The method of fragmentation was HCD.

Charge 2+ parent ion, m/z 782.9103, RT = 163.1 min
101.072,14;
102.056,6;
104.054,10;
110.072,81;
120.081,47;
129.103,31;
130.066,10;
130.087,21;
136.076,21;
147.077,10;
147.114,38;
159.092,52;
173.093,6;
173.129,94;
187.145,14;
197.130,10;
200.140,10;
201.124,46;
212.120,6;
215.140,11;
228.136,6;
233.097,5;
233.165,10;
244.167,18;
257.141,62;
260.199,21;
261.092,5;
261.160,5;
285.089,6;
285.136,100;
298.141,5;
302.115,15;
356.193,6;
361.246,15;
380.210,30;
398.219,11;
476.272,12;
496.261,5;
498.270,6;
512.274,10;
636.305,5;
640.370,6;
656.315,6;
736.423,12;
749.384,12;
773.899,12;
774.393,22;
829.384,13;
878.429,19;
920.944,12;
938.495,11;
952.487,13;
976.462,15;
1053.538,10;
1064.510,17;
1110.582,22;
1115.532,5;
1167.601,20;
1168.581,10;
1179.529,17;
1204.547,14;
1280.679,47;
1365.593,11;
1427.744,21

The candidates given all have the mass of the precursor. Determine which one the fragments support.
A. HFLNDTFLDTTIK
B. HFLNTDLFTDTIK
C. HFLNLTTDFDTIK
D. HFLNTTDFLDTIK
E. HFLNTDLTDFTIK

Answer D: HFLNTTDFLDTIK. Compare the matched b and y ions: 10 for A, 12 for B, 11 for C, 15 for D and 11 for E.

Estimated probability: 99%
Peak labels: 110.072 (immonium H), 120.081 (immonium F), 129.103 (y1-H2O), 130.087 (y1-NH3), 147.114 (y1), 187.145 (internal TI-CO), 197.130 (internal TI-H2O), 200.140 (internal LN-CO), 215.140 (internal TI), 228.136 (internal LN), 233.165 (internal FL-CO), 257.141 (a2), 260.199 (y2), 261.160 (internal FL), 285.136 (b2), 361.246 (y3), 380.210 (b3-H2O), 398.219 (b3), 476.272 (y4), 736.423 (y6), 773.899 (prec-H2O^2), 774.393 (prec-NH3^2), 829.384 (b7), 952.487 (y8), 976.462 (b8), 1053.538 (y9), 1167.601 (y10), 1204.547 (b10), 1280.679 (y11), 1427.744 (y12)